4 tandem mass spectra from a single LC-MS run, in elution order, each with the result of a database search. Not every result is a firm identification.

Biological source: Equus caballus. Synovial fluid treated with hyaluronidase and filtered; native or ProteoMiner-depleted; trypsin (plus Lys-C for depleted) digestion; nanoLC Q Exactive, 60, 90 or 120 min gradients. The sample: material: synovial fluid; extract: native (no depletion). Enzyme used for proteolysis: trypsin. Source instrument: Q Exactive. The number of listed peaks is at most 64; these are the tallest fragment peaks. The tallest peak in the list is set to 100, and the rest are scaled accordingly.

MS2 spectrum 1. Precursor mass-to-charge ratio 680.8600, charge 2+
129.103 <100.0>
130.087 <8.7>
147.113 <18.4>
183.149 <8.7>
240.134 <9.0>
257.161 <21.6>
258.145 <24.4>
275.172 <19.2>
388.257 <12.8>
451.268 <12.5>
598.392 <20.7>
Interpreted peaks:
147.113,y1
275.172,y2
388.257,y3
598.392,y5
129.103,y1-18
130.087,y1-17
257.161,y2-18
258.145,y2-17
Proposed sequence: KAC[Carbamidomethyl]C[Carbamidomethyl]DKPLLQK (prob. 90%)

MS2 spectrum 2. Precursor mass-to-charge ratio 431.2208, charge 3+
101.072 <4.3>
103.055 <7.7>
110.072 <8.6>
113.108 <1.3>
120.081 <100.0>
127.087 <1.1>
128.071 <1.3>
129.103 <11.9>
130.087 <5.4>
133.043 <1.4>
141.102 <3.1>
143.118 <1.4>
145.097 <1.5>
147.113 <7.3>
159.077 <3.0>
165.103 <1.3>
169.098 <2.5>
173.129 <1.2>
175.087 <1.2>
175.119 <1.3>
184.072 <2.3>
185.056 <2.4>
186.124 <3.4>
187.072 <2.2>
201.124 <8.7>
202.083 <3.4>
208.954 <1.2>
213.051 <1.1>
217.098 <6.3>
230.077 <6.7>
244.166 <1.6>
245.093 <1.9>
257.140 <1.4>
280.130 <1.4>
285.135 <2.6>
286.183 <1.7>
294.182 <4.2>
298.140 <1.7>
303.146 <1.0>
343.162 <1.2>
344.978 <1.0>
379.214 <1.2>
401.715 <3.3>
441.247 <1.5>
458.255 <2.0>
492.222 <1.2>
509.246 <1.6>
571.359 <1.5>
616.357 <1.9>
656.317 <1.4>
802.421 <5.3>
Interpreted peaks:
147.113,y1
294.182,y2
616.357,y4
802.421,y6
401.715,y6^2
458.255,y7^2
129.103,y1-18
130.087,y1-17
245.093,b2-17
159.077,internal-GE-28
187.072,internal-GE
202.083,internal-ND-28
230.077,internal-ND
343.162,internal-NDL
509.246,internal-GEKH[Carbamidomethyl]
110.072,imm. H
120.081,imm. F
Proposed sequence: FNDLGEKH[Carbamidomethyl]FK (prob. 50%); FNDLGEK[Carbamidomethyl]HFK (prob. 20%)
The site of the modification is ambiguous.

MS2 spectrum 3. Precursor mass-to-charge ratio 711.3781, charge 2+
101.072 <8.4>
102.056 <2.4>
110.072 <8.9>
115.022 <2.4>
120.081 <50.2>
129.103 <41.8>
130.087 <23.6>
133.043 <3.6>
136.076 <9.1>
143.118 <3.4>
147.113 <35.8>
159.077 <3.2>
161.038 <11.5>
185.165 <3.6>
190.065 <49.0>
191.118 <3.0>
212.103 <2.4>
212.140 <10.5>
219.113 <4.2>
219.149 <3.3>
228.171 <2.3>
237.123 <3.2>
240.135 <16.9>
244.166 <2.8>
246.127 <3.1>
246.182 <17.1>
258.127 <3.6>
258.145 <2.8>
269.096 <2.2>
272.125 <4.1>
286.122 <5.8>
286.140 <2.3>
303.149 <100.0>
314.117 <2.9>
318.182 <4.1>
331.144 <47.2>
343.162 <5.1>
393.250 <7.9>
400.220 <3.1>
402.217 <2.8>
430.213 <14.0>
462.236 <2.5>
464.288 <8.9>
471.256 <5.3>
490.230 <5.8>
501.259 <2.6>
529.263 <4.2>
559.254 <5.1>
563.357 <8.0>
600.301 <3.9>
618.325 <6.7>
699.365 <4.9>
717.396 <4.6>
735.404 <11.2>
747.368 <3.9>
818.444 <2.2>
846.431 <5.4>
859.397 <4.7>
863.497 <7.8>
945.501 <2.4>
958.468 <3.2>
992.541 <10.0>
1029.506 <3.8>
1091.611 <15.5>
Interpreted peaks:
147.113,y1
246.182,y2
393.250,y3
464.288,y4
563.357,y5
735.404,y7
863.497,y8
992.541,y9
1091.611,y10
331.144,b2
430.213,b3
559.254,b4
859.397,b7
958.468,b8
1029.506,b9
129.103,y1-18
130.087,y1-17
228.171,y2-18
717.396,y7-18
190.065,a1
303.149,a2
402.217,a3
191.118,internal-AF-28
219.113,internal-AF
240.135,internal-EK-18
258.145,internal-EK
272.125,internal-GDV
286.140,internal-DVA
318.182,internal-VAF
343.162,internal-GDVA
400.220,internal-KGDV
102.056,imm. E
120.081,imm. F
133.043,imm. C(cam)
Proposed sequence: [Carbamidomethyl]-C[Carbamidomethyl]LVEKGDVAFVK (prob. 60%)

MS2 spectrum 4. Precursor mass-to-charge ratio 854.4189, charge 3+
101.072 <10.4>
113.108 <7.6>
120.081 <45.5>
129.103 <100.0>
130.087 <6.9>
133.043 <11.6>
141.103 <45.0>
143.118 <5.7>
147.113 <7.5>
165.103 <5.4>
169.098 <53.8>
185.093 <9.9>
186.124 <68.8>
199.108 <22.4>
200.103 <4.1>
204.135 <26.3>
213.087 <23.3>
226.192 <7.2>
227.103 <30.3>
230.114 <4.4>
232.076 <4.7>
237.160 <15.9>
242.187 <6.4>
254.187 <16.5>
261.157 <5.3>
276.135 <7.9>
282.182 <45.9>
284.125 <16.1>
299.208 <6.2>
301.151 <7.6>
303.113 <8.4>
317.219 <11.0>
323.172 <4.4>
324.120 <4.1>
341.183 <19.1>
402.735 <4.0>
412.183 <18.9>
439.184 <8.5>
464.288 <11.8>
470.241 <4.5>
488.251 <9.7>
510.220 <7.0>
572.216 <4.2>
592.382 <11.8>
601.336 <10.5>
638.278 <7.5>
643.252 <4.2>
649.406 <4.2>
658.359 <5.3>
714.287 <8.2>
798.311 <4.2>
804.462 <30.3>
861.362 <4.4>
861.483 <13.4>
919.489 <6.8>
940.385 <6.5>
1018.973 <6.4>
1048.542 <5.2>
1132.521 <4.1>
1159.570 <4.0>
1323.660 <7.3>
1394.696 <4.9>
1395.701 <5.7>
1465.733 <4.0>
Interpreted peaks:
147.113,y1
204.135,y2
317.219,y3
464.288,y4
592.382,y5
804.462,y7
402.735,y7^2
919.489,y8
1048.542,y9
1323.660,y11
1394.696,y12
1465.733,y13
1018.973,y18^2
299.208,b2
129.103,y1-18
130.087,y1-17
186.124,y2-18
1159.570,y10-17
282.182,b2-17
141.103,b2-18^2
143.118,a1
284.125,internal-PDA
303.113,internal-C[Carbamidomethyl]AA
341.183,internal-PDK
412.183,internal-PDAQ
439.184,internal-PEPD
488.251,internal-PDKF
510.220,internal-PEPDA
572.216,internal-PDAQC[Carbamidomethyl]
601.336,internal-PDKFL
638.278,internal-PEPDAQ
643.252,internal-PDAQC[Carbamidomethyl]A
658.359,internal-PDKFLG
101.072,imm. Q
120.081,imm. F
133.043,imm. C(cam)
1395.701,y12 M+1
Proposed sequence: [Carbamidomethyl]-LKPEPDAQC[Carbamidomethyl]AAFQEDPDKFLGK (prob. 55%); LK[Carbamidomethyl]PEPDAQC[Carbamidomethyl]AAFQEDPDKFLGK (prob. 15%); LKPE[Carbamidomethyl]PDAQC[Carbamidomethyl]AAFQEDPDKFLGK (prob. 5%)
The site of the modification is ambiguous.